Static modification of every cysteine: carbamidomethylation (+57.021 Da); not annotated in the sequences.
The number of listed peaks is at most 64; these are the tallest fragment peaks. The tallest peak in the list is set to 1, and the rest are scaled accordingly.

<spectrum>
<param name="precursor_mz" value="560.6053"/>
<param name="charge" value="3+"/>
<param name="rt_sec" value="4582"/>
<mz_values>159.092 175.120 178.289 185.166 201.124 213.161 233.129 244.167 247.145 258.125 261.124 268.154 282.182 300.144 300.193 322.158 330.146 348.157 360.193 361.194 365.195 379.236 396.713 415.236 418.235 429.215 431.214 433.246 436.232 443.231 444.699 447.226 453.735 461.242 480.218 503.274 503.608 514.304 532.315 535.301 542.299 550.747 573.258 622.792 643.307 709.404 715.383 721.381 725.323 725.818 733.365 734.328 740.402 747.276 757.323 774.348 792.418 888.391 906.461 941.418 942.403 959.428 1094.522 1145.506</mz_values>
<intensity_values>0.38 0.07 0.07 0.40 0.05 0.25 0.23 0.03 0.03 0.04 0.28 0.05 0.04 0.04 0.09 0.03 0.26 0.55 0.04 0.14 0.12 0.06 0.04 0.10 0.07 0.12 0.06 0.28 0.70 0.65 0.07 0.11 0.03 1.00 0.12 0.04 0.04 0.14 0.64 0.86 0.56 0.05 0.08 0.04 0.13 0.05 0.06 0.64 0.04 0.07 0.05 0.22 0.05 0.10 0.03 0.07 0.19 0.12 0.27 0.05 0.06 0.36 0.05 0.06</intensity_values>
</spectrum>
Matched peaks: 175.120 y1, 365.195 y2, 436.232 y3, 535.301 y4, 268.154 y4^2, 721.381 y5, 361.194 y5^2, 792.418 y6, 396.713 y6^2, 906.461 y7, 453.735 y7^2, 1094.522 y9, 734.328 y13^2, 213.161 b2, 300.193 b3, 643.307 b7, 774.348 b8, 888.391 b9, 959.428 b10, 1145.506 b11, 725.323 y13-H2O^2, 725.818 y13-NH3^2, 282.182 b3-H2O, 757.323 b8-NH3, 941.418 b10-H2O, 942.403 b10-NH3, 185.166 a2, 258.125 int AW, 159.092 Imm-W
Assignment: IVSDGNGMNAWVAW[+3.9949]R 90%
Modified residues: oxidation to kynurenine on W14
Error: +3.3 ppm
Bond coverage: 11 of 14
Stretches of unproven order: I1-V2, D4-N6

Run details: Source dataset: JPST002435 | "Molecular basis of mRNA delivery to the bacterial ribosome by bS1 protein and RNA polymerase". Taxon: Escherichia coli. Experimental condition: fraction: peptide SEC fraction 11. The digestion used trypsin. The spectra come from Orbitrap Fusion Lumos, and fragmentation was by HCD.